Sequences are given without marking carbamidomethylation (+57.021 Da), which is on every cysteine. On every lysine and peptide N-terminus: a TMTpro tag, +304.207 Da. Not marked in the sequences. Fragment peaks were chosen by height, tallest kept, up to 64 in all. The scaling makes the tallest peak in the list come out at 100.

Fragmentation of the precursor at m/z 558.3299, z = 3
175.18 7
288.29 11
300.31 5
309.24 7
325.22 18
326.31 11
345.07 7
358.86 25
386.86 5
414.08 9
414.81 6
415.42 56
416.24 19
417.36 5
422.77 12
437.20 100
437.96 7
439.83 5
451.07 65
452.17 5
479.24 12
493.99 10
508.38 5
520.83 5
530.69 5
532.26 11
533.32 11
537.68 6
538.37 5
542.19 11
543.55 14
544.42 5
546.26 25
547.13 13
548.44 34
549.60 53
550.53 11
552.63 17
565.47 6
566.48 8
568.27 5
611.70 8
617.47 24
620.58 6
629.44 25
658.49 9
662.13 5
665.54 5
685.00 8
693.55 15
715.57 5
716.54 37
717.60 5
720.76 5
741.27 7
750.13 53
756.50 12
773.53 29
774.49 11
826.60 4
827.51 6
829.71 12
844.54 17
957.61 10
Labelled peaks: y1 +R 175.18, y2 +L 288.29, y5 +NQQ 658.49, y6 +D 773.53, y7 +A 844.54, y7++ 422.77, y8 +L 957.61, y8++ 479.24, b2 +LQ 546.26, b3 +A 617.47, b4 +V 716.54, b5 +L 829.71, b5++ 415.42, b6++ +A 451.07, b7++ +D 508.38, b8++ +N 565.47, b9++ +Q 629.44, b10++ +Q 693.55, b11++ +L 750.13, y7-NH3 827.51, precursor-H2O+++ 552.63, b4 isotope 717.60, y6 isotope 774.49
Hits:
- LQAVLADNQQLR (0.99)
Molecular formula: C66[13C]7H126N20[15N]2O22 | Mass error: +5.1 ppm | Matched intensity: 48% | Bonds covered: 10 of 11 | Protein's organism: Homo sapiens | Observed mass: 1671.968 Da | Order not shown by the fragments: L1-Q2

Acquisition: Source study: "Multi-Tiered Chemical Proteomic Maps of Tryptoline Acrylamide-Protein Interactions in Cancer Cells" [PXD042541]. Sample from Homo sapiens. Experimental condition: strain: Ramos; material: cells. Digestion: trypsin. These are CID spectra. Low-resolution MS/MS; allow 0.5 m/z on fragment masses.